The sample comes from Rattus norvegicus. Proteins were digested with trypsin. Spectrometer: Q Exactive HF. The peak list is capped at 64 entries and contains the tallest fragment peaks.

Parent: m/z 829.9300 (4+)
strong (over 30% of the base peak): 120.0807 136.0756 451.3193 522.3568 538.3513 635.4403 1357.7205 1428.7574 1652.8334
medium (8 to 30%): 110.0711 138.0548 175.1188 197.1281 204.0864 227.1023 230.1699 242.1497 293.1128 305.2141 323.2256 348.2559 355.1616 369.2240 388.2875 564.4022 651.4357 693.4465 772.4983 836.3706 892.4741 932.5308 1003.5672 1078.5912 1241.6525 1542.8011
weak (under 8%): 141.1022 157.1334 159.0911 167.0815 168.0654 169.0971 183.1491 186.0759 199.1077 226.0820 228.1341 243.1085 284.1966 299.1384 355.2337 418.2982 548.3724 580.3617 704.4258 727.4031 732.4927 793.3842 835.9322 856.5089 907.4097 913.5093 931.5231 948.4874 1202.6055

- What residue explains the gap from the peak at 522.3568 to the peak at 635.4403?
  The spacing of 113.0835 matches leucine or isoleucine (L/I), whose residue mass is 113.0841.

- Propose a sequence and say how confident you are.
  LGLALNYSVFYYEIQNAPEQAC[Carbamidomethyl]HLAK[TMTpro], 0.99

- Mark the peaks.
  y9 (1357.72) | imm Y (136.08) | y1 (451.32) | y2 (522.36) | imm F (120.08) | y12-H2O (1652.83) | y10 (1428.76) | y3 (635.44) | y11 (1542.80) | imm H (110.07) | y4 (772.50) | y5 (932.53) | tag ion (305.21) | IQ internal (242.15) | y6 (1003.57) | PE internal (227.10) | YE internal (293.11) | b10 (1078.59) | PEQ internal (355.16) | y13++ (892.47) | b11 (1241.65) | b9-H2O (913.51) | b3 (284.20) | AP-CO internal (141.10) | y14-NH3++ (948.49) | PE-CO internal (199.11) | b9 (931.52) | b4 (355.23) | y12++ (835.93) | LN internal (228.13) | QN internal (243.11) | AP internal (169.10)

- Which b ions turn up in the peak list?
  b3, b4, b9, b10 and b11.